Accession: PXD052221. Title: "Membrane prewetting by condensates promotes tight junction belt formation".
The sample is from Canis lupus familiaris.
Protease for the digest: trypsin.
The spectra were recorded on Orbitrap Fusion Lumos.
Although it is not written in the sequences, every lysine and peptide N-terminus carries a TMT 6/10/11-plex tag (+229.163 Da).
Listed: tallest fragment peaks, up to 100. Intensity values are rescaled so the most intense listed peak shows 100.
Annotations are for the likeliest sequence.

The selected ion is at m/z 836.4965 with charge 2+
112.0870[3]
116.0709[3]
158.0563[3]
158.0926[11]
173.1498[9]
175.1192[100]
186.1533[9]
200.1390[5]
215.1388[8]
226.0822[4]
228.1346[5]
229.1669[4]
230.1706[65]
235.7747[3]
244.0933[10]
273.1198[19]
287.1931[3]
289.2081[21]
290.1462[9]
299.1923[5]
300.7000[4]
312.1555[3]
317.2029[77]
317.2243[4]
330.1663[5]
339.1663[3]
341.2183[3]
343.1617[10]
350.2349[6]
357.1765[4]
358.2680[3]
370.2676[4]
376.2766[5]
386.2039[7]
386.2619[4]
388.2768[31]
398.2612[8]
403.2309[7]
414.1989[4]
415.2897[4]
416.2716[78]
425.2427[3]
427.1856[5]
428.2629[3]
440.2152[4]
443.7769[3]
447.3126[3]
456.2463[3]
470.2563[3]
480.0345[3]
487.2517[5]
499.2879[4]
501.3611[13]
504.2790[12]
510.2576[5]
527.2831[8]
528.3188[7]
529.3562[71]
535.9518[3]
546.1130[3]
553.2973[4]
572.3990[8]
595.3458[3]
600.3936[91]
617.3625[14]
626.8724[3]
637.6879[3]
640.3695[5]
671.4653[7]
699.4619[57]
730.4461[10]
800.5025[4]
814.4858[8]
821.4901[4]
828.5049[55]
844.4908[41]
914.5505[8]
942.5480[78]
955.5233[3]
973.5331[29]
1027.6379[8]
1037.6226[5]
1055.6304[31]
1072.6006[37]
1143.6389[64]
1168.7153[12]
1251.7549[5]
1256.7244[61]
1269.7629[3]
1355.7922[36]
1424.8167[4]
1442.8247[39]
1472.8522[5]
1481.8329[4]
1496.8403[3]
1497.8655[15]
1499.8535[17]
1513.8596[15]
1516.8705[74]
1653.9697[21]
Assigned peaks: 175.1192 y1 +R, 290.1462 y2 +D, 403.2309 y3 +L, 504.2790 y4 +T, 617.3625 y5 +L, 730.4461 y6 +L, 844.4908 y7 +N, 973.5331 y8 +E, 1072.6006 y9 +V, 1143.6389 y10 +A, 1256.7244 y11 +L, 1355.7922 y12 +V, 317.2029 b1 +S, 416.2716 b2 +V, 529.3562 b3 +L, 600.3936 b4 +A, 699.4619 b5 +V, 828.5049 b6 +E, 942.5480 b7 +N, 1055.6304 b8 +L, 1168.7153 b9 +L, 1269.7629 b10 +T, 1497.8655 b12 +LD, 158.0926 y1-NH3, 273.1198 y2-NH3, 386.2039 y3-NH3, 487.2517 y4-NH3, 955.5233 y8-H2O, 398.2612 b2-H2O, 1037.6226 b8-H2O, 1251.7549 b10-H2O, 289.2081 a1, 388.2768 a2, 501.3611 a3, 572.3990 a4, 671.4653 a5, 914.5505 a7, 1027.6379 a8, 200.1390 internal NL-CO, 215.1388 internal LT, 226.0822 internal EN-H2O, 228.1346 internal NL, 244.0933 internal EN, 312.1555 internal TLD-H2O, 330.1663 internal TLD, 339.1663 internal ENL-H2O, 341.2183 internal NLL, 343.1617 internal VEN, 357.1765 internal ENL, 414.1989 internal AVEN, 456.2463 internal VENL, 112.0870 immonium R-NH3, 230.1706 cleaved tag
Interpretation: SVLAVENLLTLDR
Reliability: confident
Other candidates: -
PTMs: only the fixed ones; Chemical formula: C71[13C]4H131N18[15N]O23; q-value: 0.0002; Measured neutral mass: 1670.978 Da; Stretches of unproven order: none